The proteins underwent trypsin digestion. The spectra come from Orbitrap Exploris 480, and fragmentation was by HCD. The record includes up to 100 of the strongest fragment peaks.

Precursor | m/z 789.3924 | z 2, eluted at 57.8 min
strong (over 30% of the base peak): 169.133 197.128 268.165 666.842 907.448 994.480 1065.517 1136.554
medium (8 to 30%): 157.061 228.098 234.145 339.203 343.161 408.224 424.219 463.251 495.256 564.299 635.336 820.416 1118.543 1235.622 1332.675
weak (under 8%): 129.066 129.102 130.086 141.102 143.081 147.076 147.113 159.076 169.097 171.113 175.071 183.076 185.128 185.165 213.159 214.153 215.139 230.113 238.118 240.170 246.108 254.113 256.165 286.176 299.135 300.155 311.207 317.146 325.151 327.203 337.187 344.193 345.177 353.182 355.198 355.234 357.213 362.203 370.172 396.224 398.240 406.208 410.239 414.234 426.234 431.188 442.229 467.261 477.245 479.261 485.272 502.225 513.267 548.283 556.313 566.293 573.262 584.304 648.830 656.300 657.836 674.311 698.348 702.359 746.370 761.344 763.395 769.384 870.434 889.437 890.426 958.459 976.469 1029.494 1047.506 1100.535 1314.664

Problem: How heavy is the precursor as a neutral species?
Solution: The expression (m/z − 1.00728) × 2 evaluates to 1576.770 Da.

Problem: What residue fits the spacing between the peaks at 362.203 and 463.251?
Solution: The interval measures 101.048 and matches threonine (T), residue mass 101.048.

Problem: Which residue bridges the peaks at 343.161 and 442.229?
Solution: The residue matching the gap of 99.068 is valine (V), residue mass 99.068.

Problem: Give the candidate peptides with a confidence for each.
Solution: {"SSAPVAASSGQATTQSK": 0.99}

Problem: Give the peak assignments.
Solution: y(1)-H2O+ (129.102) | y(1)-NH3+ (130.086) | int(AP-CO) (141.102) | int(AA) (143.081) | a(2)+ (147.076) | y(1)+ (147.113) | b(2)-H2O+ (157.061) | int(SA) (159.076) | int(AP) (169.097) | int(PV-CO) (169.133) | int(VA) (171.113) | b(2)+ (175.071) | int(PV) (197.128) | b(3)-H2O+ (228.098) | int(TQ) (230.113) | y(2)+ (234.145) | b(3)+ (246.108) | int(APV) (268.165) | int(TQS-H2O) (299.135) | int(TQS) (317.146) | b(4)-H2O+ (325.151) | int(APVA) (339.203) | b(4)+ (343.161) | y(3)-H2O+ (344.193) | y(3)-NH3+ (345.177) | int(SAPV) (355.198) | y(3)+ (362.203) | a(5)+ (414.234) | b(5)-H2O+ (424.219) | int(PVAAS) (426.234) | b(5)+ (442.229) | y(4)+ (463.251) | a(6)+ (485.272) | b(6)-H2O+ (495.256) | b(6)+ (513.267) | a(7)+ (556.313) | y(5)+ (564.299) | b(7)-H2O+ (566.293) | b(7)+ (584.304) | y(6)+ (635.336) | y(14)-H2O++ (657.836) | y(14)++ (666.842) | y(15)++ (702.359) | y(7)-NH3+ (746.370) | y(7)+ (763.395) | y(8)+ (820.416) | y(9)-H2O+ (889.437) | y(9)-NH3+ (890.426) | y(9)+ (907.448) | y(10)-H2O+ (976.469) | y(10)+ (994.480) | y(11)-H2O+ (1047.506) | y(11)+ (1065.517) | y(12)-H2O+ (1118.543) | y(12)+ (1136.554) | y(13)+ (1235.622) | y(14)-H2O+ (1314.664) | y(14)+ (1332.675)

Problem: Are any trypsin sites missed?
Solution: Missed cleavages: none.

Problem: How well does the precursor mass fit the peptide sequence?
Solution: The theoretical m/z is 789.3919, which gives an error of +0.6 ppm.

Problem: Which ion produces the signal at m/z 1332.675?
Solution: The m/z 1332.675 peak is y(14)+, meaning the last 14 residues (PVAASSGQATTQSK), charge 1+.